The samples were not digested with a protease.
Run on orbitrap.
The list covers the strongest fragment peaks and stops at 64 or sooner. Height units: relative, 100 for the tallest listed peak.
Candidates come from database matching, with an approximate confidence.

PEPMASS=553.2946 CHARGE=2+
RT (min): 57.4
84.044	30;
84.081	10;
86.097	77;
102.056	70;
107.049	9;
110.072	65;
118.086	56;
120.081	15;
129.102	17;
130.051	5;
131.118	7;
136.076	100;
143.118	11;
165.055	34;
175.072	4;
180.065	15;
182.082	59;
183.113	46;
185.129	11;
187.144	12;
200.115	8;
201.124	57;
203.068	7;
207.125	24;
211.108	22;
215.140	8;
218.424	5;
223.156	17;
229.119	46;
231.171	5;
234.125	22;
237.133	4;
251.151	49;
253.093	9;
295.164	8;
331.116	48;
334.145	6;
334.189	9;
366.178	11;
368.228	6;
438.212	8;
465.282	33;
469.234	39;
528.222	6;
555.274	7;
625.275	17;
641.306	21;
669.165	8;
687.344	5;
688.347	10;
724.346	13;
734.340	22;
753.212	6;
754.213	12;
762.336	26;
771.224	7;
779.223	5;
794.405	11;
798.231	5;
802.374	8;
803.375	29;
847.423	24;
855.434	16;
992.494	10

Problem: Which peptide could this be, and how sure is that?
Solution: IHDFQPHVI (confident, 99%)

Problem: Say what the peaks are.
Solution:
m/z 231.17: y2
m/z 368.23: y3
m/z 465.28: y4
m/z 855.43: y7
m/z 992.49: y8
m/z 251.15: b2
m/z 366.18: b3
m/z 641.31: b5
m/z 438.21: b7++
m/z 223.16: a2
m/z 334.19: internal PHV
m/z 528.22: internal HDFQ
m/z 84.04: Q-NH3 immonium
m/z 86.10: L/I immonium
m/z 110.07: H immonium
m/z 120.08: F immonium